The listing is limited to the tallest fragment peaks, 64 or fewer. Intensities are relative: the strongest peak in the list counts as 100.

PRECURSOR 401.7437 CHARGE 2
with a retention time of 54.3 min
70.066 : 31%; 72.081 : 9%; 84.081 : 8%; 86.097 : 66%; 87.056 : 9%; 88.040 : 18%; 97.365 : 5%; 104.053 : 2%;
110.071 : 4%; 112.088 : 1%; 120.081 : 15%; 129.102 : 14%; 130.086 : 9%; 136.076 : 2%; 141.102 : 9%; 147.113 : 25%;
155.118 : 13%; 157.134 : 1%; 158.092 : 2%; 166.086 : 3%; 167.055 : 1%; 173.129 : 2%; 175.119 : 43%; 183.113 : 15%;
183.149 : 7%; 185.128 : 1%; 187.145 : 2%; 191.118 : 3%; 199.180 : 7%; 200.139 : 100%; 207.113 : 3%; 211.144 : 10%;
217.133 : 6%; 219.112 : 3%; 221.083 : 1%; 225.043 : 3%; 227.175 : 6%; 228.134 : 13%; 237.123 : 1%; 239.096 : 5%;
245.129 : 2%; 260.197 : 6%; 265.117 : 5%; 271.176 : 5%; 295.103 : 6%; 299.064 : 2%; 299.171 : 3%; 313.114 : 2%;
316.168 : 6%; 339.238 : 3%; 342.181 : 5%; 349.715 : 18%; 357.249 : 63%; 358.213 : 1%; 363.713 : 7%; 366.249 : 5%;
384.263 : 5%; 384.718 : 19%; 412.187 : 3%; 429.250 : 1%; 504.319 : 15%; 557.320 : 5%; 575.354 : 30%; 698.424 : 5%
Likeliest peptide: NIAFPLK, probability 0.65; else NLAFPLK, probability 0.35
Leucine and isoleucine cannot be told apart here.
Peak labels, taking the likeliest candidate: 147.113 y1; 260.197 y2; 357.249 y3; 504.319 y4; 575.354 y5; 228.134 b2; 299.171 b3; 129.102 y1-H2O; 130.086 y1-NH3; 339.238 y3-H2O; 87.056 a1; 200.139 a2; 271.176 a3; 157.134 IA-CO internal; 183.149 PL-CO internal; 185.128 IA internal; 191.118 AF-CO internal; 211.144 PL internal; 217.133 FP-CO internal; 219.112 AF internal; 245.129 FP internal; 316.168 AFP internal; 358.213 FPL internal; 429.250 IAFP internal; 70.066 imm(P); 84.081 imm(K-NH3); 86.097 imm(L/I); 120.081 imm(F)

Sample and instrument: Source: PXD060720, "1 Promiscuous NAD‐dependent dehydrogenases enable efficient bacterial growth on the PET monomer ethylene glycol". The origin of the sample is Paracoccus denitrificans SD1. Sample conditions: material: cells. The peptides result from digestion with trypsin. These are HCD spectra acquired on Orbitrap Exploris 480.